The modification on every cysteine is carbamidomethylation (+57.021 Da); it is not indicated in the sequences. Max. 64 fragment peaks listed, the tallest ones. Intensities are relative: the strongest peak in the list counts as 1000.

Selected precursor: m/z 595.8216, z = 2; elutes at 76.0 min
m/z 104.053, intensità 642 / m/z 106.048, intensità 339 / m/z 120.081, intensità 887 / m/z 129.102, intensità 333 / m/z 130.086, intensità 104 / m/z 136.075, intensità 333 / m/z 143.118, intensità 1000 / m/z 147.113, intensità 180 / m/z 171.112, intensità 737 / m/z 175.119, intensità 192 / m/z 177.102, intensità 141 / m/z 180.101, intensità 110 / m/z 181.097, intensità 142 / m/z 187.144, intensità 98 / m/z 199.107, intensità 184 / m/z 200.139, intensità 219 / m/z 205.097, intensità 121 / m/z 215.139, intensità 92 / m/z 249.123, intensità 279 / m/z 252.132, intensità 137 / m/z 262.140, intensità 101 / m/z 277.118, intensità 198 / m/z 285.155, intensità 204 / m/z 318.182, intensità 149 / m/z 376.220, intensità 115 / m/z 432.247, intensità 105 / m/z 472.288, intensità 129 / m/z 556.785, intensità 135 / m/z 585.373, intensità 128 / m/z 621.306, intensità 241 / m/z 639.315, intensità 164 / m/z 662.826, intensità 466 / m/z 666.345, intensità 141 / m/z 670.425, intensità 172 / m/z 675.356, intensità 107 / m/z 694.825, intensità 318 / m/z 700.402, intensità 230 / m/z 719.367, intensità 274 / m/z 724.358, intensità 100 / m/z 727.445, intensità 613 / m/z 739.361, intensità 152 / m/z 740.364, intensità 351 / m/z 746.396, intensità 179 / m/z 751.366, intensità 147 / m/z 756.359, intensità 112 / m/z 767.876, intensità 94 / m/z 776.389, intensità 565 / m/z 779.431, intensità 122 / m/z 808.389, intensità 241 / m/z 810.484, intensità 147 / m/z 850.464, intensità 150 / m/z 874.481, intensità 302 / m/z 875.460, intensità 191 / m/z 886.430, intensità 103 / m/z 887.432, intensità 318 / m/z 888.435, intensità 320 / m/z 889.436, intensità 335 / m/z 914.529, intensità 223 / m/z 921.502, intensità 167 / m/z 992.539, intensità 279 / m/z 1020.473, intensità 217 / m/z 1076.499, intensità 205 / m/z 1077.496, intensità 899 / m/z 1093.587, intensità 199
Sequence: FETIDLPVTR
Posterior probability: 0.99
Chemical formula: C54H87N13O17; Calculated monoisotopic mass: 1189.6343 Da; Precursor mass error: -4.7 ppm; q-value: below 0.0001; Order not fixed by the main ion series: F1-E2, T3-I4, P7-T9
Fragment matches: imm F at 120.081, a2 at 249.123, b6 at 719.367, y6 at 700.402, y8 at 914.529, b2 at 277.118, y1 at 175.119, y4 at 472.288, y5 at 585.373

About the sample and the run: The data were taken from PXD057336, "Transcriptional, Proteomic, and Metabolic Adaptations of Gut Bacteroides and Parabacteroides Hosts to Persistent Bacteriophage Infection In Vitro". Peptides were produced with trypsin as the protease. The measurements used Orbitrap Exploris 480 as the mass spectrometer and HCD for fragmentation.